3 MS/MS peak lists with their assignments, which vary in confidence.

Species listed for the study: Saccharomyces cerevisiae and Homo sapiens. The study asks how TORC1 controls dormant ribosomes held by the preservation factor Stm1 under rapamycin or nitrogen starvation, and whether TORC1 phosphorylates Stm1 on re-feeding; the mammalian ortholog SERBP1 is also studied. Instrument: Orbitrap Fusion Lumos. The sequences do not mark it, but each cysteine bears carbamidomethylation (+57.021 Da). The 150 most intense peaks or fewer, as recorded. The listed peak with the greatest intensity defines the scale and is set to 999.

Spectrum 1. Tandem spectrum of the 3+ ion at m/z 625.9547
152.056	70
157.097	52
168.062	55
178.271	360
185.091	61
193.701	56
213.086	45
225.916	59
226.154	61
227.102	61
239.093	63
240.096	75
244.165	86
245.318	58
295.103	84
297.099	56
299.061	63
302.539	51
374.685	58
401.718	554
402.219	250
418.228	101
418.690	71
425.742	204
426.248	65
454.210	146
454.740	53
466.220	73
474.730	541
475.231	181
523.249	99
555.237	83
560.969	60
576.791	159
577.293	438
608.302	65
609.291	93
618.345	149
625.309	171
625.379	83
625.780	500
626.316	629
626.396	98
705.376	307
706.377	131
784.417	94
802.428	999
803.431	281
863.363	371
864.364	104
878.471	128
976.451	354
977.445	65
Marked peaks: no assignments
Call: none found

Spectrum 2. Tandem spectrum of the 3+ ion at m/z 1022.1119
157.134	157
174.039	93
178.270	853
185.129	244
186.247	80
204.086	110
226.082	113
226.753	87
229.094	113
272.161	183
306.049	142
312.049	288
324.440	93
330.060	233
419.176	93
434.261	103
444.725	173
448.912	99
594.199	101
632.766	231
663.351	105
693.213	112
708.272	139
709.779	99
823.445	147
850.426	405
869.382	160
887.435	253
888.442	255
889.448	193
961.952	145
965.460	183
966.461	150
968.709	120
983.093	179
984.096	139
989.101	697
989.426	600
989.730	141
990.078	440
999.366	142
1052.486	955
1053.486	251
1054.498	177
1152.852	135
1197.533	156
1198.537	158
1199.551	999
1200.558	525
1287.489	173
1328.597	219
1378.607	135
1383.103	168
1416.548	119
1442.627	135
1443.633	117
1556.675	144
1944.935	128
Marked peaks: no assignments
Call: unassigned

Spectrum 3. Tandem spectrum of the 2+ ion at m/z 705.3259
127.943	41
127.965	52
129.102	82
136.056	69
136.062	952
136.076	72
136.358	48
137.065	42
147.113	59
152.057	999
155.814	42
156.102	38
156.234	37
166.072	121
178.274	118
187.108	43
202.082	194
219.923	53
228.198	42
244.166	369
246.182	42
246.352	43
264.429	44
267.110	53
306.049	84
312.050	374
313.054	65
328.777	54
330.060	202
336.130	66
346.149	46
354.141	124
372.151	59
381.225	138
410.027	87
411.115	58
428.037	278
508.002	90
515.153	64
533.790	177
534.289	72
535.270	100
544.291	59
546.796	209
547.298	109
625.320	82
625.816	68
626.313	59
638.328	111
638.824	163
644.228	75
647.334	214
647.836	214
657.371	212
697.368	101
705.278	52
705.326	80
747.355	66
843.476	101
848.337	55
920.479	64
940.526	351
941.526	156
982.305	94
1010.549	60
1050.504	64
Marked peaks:
y1-H2O+	129.102
Imm-Y	136.076
y1+	147.113
b2+	202.082
y2+	244.166
b4-H3PO4+	372.151
y3+	381.225
y4+	544.291
y5+	657.371
int PSVLYH	697.368
p++	705.326
y7+	843.476
y8+	940.526
y8+ isotope	941.526
Call: SNTS[+79.9663]PSVLYHPK (0.90) or SNT[+79.9663]SPSVLYHPK (0.05)
PTMs: phosphorylation on S4 | Backbone bonds with an ion: 8 of 11